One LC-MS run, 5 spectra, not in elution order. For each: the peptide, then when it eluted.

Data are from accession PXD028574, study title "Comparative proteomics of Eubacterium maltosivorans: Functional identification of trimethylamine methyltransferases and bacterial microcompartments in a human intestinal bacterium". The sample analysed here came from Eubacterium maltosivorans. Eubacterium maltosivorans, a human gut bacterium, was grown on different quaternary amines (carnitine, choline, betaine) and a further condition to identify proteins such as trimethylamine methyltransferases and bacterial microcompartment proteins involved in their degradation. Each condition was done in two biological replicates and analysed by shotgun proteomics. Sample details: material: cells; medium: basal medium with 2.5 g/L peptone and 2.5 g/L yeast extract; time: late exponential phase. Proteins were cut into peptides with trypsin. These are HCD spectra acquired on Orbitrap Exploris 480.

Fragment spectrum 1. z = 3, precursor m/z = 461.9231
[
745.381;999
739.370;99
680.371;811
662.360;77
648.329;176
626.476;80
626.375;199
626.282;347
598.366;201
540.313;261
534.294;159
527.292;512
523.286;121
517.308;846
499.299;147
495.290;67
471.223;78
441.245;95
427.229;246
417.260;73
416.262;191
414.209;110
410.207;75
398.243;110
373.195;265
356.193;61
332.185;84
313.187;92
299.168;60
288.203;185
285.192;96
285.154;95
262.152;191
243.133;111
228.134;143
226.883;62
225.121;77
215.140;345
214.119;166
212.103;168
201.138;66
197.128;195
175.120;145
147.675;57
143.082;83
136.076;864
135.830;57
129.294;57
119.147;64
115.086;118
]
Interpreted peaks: 534.29 = y6 | 648.33 = y7 | 745.38 = y8 | 373.20 = y8^2 | 143.08 = b2 | 214.12 = b3 | 313.19 = b4 | 427.23 = b5 | 540.31 = b6 | 527.29 = y11-H2O^2 | 410.21 = b5-NH3 | 523.29 = b6-NH3 | 115.09 = a2 | 285.19 = a4 | 285.15 = int(AVN) | 356.19 = int(AAVN) | 398.24 = int(AVNI)
Interpretation: AAAVNIVPNSTGAAK
ID confidence: confident, 99%
RT: 14.3 min

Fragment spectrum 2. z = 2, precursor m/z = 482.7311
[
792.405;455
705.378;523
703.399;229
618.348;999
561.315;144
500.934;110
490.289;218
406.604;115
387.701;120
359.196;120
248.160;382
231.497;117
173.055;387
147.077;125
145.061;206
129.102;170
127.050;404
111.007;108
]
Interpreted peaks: 248.16 = y2 | 490.29 = y4 | 561.32 = y5 | 618.35 = y6 | 705.38 = y7 | 792.41 = y8 | 173.06 = b2 | 129.10 = y1-H2O | 359.20 = y3-H2O | 387.70 = y8-H2O^2 | 145.06 = a2
Interpretation: GDSSGALETK
ID confidence: confident, 99%
RT: 5.1 min

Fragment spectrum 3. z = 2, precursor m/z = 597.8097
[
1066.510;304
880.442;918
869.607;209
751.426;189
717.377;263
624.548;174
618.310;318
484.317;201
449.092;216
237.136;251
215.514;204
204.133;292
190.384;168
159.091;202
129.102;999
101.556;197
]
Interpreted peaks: 204.13 = y2 | 618.31 = y6 | 717.38 = y7 | 880.44 = y8 | 1066.51 = y9 | 129.10 = y1-H2O | 159.09 = W immonium
Interpretation: KWYVVDAEGK
ID confidence: confident, 99%
RT: 16.7 min

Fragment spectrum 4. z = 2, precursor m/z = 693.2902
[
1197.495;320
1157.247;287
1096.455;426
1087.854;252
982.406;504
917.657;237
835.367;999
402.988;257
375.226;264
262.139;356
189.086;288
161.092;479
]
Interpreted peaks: 262.14 = y2 | 375.23 = y3 | 835.37 = y7 | 982.41 = y8 | 1096.46 = y9 | 1197.50 = y10 | 189.09 = b2 | 161.09 = a2
Interpretation: STTNM(ox)SEEDIDK
ID confidence: confident, 99%
RT: 9.4 min

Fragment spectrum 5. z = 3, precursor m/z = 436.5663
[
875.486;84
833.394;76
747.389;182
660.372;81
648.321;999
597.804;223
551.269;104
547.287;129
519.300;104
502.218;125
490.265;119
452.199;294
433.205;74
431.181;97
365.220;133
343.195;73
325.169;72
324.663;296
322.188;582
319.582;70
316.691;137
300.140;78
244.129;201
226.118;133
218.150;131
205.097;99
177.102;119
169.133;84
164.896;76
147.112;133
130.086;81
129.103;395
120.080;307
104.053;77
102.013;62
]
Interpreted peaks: 147.11 = y1 | 218.15 = y2 | 452.20 = y4 | 551.27 = y5 | 648.32 = y6 | 324.66 = y6^2 | 747.39 = y7 | 875.49 = y8 | 597.80 = y11^2 | 433.21 = b4 | 660.37 = b6 | 129.10 = y1-H2O | 130.09 = y1-NH3 | 177.10 = int(GF-CO) | 205.10 = int(GF) | 244.13 = int(DK) | 300.14 = int(PVC) | 343.20 = int(DKV) | 431.18 = int(PVCM) | 490.27 = int(FDKV) | 502.22 = int(PVCMA) | 104.05 = M immonium | 120.08 = F immonium
Interpretation: LGFDKVPVCMAK
ID confidence: confident, 99%
RT: 23.9 min